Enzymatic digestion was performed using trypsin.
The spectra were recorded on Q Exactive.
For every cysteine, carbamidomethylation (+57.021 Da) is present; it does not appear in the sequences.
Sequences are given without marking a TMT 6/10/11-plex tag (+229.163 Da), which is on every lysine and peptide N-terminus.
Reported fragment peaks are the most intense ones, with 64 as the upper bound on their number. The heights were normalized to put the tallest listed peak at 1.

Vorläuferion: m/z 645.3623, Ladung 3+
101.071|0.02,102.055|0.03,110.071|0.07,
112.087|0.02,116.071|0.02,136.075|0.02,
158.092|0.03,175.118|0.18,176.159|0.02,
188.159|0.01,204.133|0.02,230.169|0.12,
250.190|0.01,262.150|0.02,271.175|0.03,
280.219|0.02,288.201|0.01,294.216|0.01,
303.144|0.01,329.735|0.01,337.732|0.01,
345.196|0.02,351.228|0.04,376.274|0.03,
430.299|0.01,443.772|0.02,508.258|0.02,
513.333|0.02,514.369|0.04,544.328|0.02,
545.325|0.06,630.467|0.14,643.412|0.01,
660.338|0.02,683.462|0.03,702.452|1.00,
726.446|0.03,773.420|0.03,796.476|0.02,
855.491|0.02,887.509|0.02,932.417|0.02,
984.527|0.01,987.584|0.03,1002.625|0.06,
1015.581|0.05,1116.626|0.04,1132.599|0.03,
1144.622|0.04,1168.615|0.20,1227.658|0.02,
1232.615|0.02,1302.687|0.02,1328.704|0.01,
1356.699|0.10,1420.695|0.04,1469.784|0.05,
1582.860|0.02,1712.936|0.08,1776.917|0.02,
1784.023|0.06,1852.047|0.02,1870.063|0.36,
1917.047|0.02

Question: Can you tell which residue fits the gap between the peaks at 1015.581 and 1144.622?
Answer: It works out to 129.041, which fits glutamate (E) (residue mass 129.043).

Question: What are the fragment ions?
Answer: 175.118 (y_1) | 288.201 (y_2) | 514.369 (y_4) | 643.412 (y_5) | 1232.615 (y_10) | 294.216 (b_1 2+) | 702.452 (b_2) | 443.772 (b_4 2+) | 1015.581 (b_5) | 1144.622 (b_6) | 1420.695 (b_8) | 158.092 (y_1-NH3) | 271.175 (y_2-NH3) | 726.446 (y_6-CH4SO) | 773.420 (y_6-NH3) | 855.491 (y_7-CH4SO) | 984.527 (y_8-CH4SO) | 1168.615 (y_10-CH4SO) | 1227.658 (b_7-CH4SO) | 1356.699 (b_8-CH4SO) | 1469.784 (b_9-CH4SO) | 1582.860 (b_10-CH4SO) | 987.584 (a_5) | 1116.626 (a_6) | 102.055 (immonium E) | 112.087 (immonium R-NH3) | 230.169 (cleaved tag)

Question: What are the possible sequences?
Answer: KDPSEEM[Oxidation]EILLR (very high, 99%)